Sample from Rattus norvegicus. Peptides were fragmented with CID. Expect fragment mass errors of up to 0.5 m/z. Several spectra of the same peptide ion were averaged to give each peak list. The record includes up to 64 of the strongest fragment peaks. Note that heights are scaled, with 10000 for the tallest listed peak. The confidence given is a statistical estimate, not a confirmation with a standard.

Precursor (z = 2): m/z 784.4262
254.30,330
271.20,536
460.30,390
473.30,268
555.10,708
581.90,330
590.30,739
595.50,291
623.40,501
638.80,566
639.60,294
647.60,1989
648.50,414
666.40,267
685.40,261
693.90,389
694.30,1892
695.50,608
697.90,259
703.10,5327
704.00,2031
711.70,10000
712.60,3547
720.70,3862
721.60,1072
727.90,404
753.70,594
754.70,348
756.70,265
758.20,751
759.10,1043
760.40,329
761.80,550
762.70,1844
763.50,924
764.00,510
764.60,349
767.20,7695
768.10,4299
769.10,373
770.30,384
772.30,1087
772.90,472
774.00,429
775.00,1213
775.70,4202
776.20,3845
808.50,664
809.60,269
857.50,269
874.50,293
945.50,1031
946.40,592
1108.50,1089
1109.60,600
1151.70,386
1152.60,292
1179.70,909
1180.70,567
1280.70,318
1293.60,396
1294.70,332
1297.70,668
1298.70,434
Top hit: NRPINVNHYANKK
Probability correct: 99%
Competing matches: -
Chemical formula: C68H110N24O19 | Theoretical neutral mass: 1566.8379 Da | Backbone bonds with an ion: 9 of 12 | Protein: Ninjurin-1 (Ninj1, P70617) | Position in protein: 33-45 | Taxon: Rattus norvegicus
Explained peaks: {"254.30": "b2-NH3", "271.20": "b2", "460.30": "y4", "595.50": "b5", "623.40": "y5", "647.60": "b11^2+", "666.40": "a6", "694.30": "b6", "711.70": "b12^2+", "760.40": "y6", "775.70": "precursor-H2O^2+", "808.50": "b7", "809.60": "b7 13C", "857.50": "y7-NH3", "874.50": "y7", "945.50": "b8", "946.40": "b8 13C", "1108.50": "b9", "1109.60": "b9 13C", "1151.70": "a10", "1179.70": "b10", "1180.70": "b10 13C", "1280.70": "y11-NH3", "1293.60": "b11", "1294.70": "b11 13C", "1297.70": "y11", "1298.70": "y11 13C"}